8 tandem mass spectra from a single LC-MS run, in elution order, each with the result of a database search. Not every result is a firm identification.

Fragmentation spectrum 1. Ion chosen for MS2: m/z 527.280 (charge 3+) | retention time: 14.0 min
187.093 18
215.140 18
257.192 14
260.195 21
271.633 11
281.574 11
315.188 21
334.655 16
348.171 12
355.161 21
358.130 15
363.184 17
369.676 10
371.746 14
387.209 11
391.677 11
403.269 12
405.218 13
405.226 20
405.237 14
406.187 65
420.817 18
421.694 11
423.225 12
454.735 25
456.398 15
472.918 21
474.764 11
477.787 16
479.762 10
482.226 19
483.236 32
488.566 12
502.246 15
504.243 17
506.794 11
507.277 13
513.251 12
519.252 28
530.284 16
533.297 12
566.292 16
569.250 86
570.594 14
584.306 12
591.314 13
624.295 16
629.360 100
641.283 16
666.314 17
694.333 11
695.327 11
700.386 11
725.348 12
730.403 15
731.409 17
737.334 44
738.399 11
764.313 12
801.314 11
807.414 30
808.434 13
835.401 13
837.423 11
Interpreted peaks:
315.188	y5(2+)
355.161	internal PEQ
403.269	y3
406.187	b3
569.250	b4
629.360	y5
666.314	b5
730.403	y6
737.334	b6
Proposed sequence: [Carbamyl]-PHQYPALTPEQKK 90%

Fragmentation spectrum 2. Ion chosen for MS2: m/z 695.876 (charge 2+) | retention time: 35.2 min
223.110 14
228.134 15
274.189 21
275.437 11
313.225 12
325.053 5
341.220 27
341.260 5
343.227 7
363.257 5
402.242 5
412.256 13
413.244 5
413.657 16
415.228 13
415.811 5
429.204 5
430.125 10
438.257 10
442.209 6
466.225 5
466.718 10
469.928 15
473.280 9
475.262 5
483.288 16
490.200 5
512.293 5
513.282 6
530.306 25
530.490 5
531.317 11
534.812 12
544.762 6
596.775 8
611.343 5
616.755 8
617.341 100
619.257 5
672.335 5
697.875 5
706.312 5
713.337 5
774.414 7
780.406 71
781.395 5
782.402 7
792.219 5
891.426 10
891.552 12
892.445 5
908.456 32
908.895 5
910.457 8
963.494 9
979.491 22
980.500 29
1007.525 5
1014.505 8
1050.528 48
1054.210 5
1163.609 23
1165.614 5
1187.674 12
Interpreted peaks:
228.134	b2
274.189	y2
313.225	a3
341.220	b3
402.242	y3
412.256	b4
473.280	y4
483.288	b5
513.282	y5-NH3
530.306	y5
611.343	b6
617.341	y6
774.414	b7
780.406	y7
891.426	y8-NH3
908.456	y8
979.491	y9
1050.528	y10
1163.609	y11
Proposed sequence: [Carbamyl]-ALIAAQYSGAQVR 90%

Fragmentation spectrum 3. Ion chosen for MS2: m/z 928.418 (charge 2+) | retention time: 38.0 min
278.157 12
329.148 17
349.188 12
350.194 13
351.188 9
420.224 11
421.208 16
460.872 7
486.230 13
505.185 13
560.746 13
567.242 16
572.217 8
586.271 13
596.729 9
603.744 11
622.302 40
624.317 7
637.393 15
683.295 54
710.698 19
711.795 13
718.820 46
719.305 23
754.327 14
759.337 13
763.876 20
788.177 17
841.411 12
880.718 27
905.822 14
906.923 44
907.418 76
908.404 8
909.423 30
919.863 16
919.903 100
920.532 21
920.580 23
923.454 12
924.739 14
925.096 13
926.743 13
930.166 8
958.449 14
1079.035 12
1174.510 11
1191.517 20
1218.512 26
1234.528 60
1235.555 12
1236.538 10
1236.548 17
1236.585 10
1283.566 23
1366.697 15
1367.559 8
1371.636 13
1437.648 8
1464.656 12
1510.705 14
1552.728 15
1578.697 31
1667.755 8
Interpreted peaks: -
Proposed sequence: not identified

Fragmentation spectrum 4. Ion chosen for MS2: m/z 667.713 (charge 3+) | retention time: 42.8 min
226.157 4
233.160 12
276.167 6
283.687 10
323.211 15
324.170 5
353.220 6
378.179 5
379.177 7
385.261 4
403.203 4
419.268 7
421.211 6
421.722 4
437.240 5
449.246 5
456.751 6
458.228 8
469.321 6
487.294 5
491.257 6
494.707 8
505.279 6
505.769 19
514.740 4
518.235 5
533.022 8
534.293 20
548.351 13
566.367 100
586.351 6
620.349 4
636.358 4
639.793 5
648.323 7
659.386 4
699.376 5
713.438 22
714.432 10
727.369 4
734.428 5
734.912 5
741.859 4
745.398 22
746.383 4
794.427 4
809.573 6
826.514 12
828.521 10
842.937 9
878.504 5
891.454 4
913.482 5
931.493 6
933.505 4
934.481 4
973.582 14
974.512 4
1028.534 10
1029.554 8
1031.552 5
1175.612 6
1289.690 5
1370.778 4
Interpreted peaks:
226.157	y2-H2O
283.687	y5(2+)
323.211	internal PPK
403.203	b4-H2O
421.211	b4
437.240	internal PPEL
469.321	y4
487.294	y8(2+)
505.279	internal FIFP
534.293	b5
566.367	y5
620.349	y11-NH3(2+)
713.438	y6
727.369	b8-H2O
734.428	y14(2+)
745.398	b8
826.514	y7
973.582	y8
1028.534	b11
1175.612	b12
1370.778	y13
Proposed sequence: PPPELPGGPSVFIFPPKPK 99%

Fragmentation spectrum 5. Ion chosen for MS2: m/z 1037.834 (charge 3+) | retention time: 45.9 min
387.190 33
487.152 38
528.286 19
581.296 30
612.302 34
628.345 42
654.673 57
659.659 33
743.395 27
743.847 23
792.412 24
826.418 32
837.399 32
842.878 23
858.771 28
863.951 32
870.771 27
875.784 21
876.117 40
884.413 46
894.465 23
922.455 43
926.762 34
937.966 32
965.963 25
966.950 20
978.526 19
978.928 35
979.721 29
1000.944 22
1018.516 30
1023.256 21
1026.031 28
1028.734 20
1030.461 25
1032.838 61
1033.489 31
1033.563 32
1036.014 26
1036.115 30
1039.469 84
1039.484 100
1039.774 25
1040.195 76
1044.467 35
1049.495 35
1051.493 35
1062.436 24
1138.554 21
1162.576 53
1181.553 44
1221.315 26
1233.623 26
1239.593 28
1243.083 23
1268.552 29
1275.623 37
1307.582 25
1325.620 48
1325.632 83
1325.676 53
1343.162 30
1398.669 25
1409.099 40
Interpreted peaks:
487.152	b4
628.345	y6
826.418	y16(2+)
837.399	b14(2+)
884.413	b7
922.455	y8
965.963	b17(2+)
1036.014	b19-H2O(2+)
1181.553	y11
1275.623	b10
1307.582	y13-H2O
1325.620	y13
Proposed sequence: C[Pyro-carbamidomethyl]DIDIRKDLYANNVLSGGTTMYPGIADR 35%

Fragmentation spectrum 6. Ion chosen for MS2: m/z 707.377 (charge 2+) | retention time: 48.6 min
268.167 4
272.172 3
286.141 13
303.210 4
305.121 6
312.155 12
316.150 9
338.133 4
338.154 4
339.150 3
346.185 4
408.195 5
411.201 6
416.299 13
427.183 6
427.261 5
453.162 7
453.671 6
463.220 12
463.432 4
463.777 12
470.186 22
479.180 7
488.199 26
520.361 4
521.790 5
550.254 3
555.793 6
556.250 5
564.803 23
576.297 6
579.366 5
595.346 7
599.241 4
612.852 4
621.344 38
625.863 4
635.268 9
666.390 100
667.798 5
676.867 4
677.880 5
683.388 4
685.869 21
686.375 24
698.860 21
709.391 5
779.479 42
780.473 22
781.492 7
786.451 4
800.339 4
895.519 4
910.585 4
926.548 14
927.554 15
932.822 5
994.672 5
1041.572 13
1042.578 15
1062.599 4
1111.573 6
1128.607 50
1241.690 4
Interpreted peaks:
286.141	b2
316.150	internal LSD
416.299	y3
463.220	internal LSDF
463.777	y7(2+)
470.186	b4-H2O
488.199	b4
564.803	y9(2+)
579.366	y4
621.344	y10(2+)
635.268	b5
666.390	y5
698.860	precursor-NH3(2+)
779.479	y6
926.548	y7
927.554	y7 M+1
1041.572	y8
1042.578	y8 M+1
1111.573	y9-NH3
1128.607	y9
1241.690	y10
Proposed sequence: [Carbamyl]-ELSDFISYLKR 90%

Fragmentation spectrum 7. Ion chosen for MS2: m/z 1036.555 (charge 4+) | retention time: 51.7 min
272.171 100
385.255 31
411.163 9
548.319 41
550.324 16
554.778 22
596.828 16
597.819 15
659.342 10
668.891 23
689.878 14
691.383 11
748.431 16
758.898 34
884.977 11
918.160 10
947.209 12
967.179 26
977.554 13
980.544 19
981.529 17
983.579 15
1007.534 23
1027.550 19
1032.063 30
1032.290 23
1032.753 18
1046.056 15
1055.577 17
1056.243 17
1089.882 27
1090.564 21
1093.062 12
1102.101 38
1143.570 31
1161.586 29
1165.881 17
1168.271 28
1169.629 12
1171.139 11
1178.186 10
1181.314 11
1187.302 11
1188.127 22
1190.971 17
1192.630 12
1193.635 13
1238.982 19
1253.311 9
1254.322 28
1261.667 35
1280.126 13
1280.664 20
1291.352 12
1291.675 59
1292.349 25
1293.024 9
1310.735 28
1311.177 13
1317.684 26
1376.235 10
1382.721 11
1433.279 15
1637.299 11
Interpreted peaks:
272.171	y2
385.255	y3
548.319	y4
748.431	y6
884.977	b18(2+)
977.554	y8
981.529	y17(2+)
1027.550	b21(2+)
1032.063	precursor-H2O(4+)
1032.290	precursor-NH3(4+)
1089.882	b32(3+)
1102.101	y19(2+)
1161.586	b34(3+)
1169.629	b23(2+)
1187.302	y33(3+)
1188.127	y21(2+)
1193.635	y10
1261.667	y22(2+)
1280.664	y11
1291.352	b37(3+)
Proposed sequence: TGKPLSVELGPGIMGAIFDGIQRPLSDISSQ[Deamidated]TQSIYIPR 30%; or TGKPLSVELGPGIMGAIFDGIQ[Deamidated]RPLSDISSQTQSIYIPR 5%
The fragments leave the site open.

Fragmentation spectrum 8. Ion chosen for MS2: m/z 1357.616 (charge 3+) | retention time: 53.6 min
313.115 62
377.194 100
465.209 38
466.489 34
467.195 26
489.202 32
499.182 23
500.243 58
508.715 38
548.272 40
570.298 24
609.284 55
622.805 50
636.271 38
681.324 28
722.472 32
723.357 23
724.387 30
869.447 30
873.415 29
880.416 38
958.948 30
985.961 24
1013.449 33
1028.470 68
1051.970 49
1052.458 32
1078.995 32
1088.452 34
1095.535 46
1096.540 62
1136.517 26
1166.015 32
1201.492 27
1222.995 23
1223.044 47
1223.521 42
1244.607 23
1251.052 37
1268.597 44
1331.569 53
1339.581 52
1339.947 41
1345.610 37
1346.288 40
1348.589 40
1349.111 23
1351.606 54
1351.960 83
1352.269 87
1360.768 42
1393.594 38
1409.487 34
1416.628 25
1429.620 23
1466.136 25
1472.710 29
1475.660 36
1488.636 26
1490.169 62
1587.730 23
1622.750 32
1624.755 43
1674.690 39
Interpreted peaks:
377.194	y3
500.243	b5
548.272	y9(2+)
609.284	y5
681.324	b7-NH3
869.447	y7
880.416	b9-H2O
1095.535	y9
1096.540	y9 M+1
1268.597	b12
1351.606	precursor-H2O(3+)
1351.960	precursor-NH3(3+)
1393.594	y25-NH3(2+)
1466.136	y26(2+)
1622.750	y29(2+)
Proposed sequence: SLGQNPTEAELQDMINEVDADGN[Deamidated]GTIDFPEFLTMMAR 30%; or SLGQNPTEAELQDMIN[Deamidated]EVDADGNGTIDFPEFLTMMAR 15%
The fragments leave the site open.

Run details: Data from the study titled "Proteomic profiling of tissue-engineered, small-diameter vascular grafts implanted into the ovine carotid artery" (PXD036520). The sample originates from Ovis aries. Proteomic profiling of biodegradable small-diameter tissue-engineered vascular grafts explanted from the sheep carotid artery after long-term implantation, to find molecular signatures of graft remodelling or failure. Grafts are compared with intact contralateral carotid arteries from the same animals. The digesting enzyme was trypsin. Acquisition instrument: timsTOF Pro.